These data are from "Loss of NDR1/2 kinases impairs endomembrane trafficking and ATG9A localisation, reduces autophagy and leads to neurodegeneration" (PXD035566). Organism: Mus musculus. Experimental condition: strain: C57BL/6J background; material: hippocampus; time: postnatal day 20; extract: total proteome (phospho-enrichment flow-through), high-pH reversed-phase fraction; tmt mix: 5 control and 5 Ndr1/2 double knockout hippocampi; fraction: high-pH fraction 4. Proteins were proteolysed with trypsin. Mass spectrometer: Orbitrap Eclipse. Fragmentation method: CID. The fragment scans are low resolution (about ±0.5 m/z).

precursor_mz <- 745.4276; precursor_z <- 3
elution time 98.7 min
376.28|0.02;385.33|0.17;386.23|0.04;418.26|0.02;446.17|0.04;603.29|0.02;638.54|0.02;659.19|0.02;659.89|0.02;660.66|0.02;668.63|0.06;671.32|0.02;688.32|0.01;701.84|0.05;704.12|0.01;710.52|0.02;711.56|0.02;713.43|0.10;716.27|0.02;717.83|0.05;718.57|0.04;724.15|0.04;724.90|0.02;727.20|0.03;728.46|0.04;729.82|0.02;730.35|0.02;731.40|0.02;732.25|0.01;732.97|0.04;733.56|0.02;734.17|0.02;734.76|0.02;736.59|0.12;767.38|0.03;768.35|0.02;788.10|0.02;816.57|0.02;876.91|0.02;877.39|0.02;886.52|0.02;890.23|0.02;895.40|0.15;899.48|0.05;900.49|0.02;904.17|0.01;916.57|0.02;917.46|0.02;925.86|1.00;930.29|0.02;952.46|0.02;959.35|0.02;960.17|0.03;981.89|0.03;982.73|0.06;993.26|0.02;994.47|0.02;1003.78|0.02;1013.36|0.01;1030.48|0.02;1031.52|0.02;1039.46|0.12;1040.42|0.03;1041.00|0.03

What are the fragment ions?
y3+: 385.33
y3+ 13C: 386.23
y12++: 668.63
b4+: 671.32
y13++: 732.97
y7+: 767.38
y7+ 13C: 768.35
y16++: 895.40
b6+: 899.48
b6+ 13C: 900.49
b15++: 925.86

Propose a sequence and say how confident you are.
[TMT6plex]-SEPQVEIIVSRPIGDIPR
Confidence: 99%

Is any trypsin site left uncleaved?
Count: 0.

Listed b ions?
b4, b6 and b15.